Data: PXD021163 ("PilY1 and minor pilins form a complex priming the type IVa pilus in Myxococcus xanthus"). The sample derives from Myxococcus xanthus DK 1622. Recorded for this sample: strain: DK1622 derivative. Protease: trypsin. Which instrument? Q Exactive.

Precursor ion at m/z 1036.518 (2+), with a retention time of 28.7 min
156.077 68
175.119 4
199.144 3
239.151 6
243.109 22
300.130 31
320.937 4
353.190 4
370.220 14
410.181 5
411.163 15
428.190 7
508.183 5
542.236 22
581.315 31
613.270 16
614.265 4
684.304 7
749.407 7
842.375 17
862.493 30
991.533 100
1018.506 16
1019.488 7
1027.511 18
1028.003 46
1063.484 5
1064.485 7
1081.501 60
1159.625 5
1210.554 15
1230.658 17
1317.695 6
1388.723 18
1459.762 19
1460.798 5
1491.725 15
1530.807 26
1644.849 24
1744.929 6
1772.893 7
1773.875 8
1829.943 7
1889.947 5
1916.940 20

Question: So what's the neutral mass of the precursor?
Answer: 2071.021 Da, where the mass equals 2 times (m/z − 1.00728).

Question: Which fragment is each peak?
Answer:
- y1, 156.08
- b2-NH3, 239.15
- y2, 243.11
- y3, 300.13
- b3-NH3, 353.19
- b3, 370.22
- y4-H2O, 410.18
- y4-NH3, 411.16
- y4, 428.19
- y5, 542.24
- b5, 581.32
- y6, 613.27
- y7, 684.30
- b7, 749.41
- y9, 842.38
- b8, 862.49
- b9, 991.53
- parent-H2O++, 1027.51
- parent-NH3++, 1028.00
- y12-H2O, 1063.48
- y12-NH3, 1064.49
- y12, 1081.50
- b11, 1159.63
- y13, 1210.55
- b12, 1230.66
- b13, 1317.70
- b14, 1388.72
- b15, 1459.76
- y16, 1491.73
- b16, 1530.81
- b17, 1644.85
- b18, 1772.89
- b19, 1829.94
- b20, 1916.94

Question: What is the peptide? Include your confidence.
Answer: VRNPNPALEPAASAAANQGSH, firm